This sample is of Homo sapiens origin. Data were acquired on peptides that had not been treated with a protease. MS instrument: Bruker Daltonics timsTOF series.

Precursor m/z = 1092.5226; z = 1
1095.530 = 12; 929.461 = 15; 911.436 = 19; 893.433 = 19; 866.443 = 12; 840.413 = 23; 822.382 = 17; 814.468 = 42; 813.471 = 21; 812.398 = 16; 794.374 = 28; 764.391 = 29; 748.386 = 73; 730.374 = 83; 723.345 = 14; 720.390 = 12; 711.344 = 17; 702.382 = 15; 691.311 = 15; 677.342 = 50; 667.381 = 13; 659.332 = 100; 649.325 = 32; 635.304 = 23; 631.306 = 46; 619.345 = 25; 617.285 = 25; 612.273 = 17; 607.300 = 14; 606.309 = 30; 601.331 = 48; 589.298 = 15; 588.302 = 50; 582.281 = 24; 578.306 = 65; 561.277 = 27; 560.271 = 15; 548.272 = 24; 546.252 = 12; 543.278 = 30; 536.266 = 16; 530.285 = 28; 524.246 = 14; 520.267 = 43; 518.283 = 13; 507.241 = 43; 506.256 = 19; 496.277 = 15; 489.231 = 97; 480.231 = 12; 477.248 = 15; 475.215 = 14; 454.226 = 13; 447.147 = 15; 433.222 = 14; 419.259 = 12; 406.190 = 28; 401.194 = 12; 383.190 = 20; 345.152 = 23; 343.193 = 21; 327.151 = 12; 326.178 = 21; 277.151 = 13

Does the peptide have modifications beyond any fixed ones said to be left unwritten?
No, there is none to report.

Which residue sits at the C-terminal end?
Tyrosine [Y].

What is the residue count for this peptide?
Residue count: 9.

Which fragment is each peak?
345.152 → y2
929.461 → y8
277.151 → b2
406.190 → b3
507.241 → b4
606.309 → b5
677.342 → b6
748.386 → b7
911.436 → b8
489.231 → b4-H2O
588.302 → b5-H2O
659.332 → b6-H2O
730.374 → b7-H2O
893.433 → b8-H2O
578.306 → a5
720.390 → a7
343.193 → TVAA internal
401.194 → ETVA internal
589.298 → b5-H2O M+1

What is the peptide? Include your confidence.
YLETVAAYY
ID confidence: secure, 99%
Other possibilities: n/a

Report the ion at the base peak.
m/z 659.332: b6-H2O, the first 6 residues (YLETVA), charge 1+ after loss of water.

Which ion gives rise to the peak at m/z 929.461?
You are looking at y8 at m/z 929.461, which corresponds to the last 8 residues (LETVAAYY), charge 1+.